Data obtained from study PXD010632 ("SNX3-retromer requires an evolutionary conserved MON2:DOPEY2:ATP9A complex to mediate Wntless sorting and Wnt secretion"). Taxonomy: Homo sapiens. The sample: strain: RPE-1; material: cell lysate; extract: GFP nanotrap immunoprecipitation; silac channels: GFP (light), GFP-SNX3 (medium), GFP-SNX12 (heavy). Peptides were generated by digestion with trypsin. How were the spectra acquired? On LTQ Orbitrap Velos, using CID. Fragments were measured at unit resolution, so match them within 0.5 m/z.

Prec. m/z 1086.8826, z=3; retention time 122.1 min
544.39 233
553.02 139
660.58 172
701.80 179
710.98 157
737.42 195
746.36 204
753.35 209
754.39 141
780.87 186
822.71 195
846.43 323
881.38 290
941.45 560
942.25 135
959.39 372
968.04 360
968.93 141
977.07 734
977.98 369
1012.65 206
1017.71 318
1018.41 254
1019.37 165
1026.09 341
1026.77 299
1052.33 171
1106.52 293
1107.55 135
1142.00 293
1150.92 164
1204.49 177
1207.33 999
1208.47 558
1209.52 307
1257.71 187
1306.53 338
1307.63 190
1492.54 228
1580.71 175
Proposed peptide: SR(+10)QELEQHSVDTASTSDAVTFITYVQSLK(+8)
Confidence: near certain
Mods: a heavy SILAC label on R2 and a heavy SILAC label on K29; Calculated mass: 3257.6171 Da; Share of listed intensity explained: 67%; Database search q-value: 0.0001; Organism: Homo sapiens; Precursor neutral mass: 3257.626 Da; Order taken from the database: S1-E6, S14-S16, Y24-K29
Assignments:
544.39 233 none
553.02 139 b9^2+
660.58 172 b11^2+
701.80 179 none
710.98 157 b12^2+
737.42 195 none
746.36 204 b13^2+
753.35 209 b6
754.39 141 none
780.87 186 b14-H2O^2+
822.71 195 none
846.43 323 y7
881.38 290 b7
941.45 560 b17^2+
942.25 135 none
959.39 372 y8
968.04 360 b18-H2O^2+
968.93 141 none
977.07 734 b18^2+
977.98 369 none
1012.65 206 none
1017.71 318 none
1018.41 254 b8
1019.37 165 b8 iso1
1026.09 341 b19^2+
1026.77 299 none
1052.33 171 none
1106.52 293 y9
1107.55 135 y9 iso1
1142.00 293 b21-NH3^2+ or b21-H2O^2+
1150.92 164 b21^2+
1204.49 177 b10
1207.33 999 b22^2+ or y10
1208.47 558 none
1209.52 307 none
1257.71 187 b23^2+
1306.53 338 y11
1307.63 190 y11 iso1
1492.54 228 y13
1580.71 175 none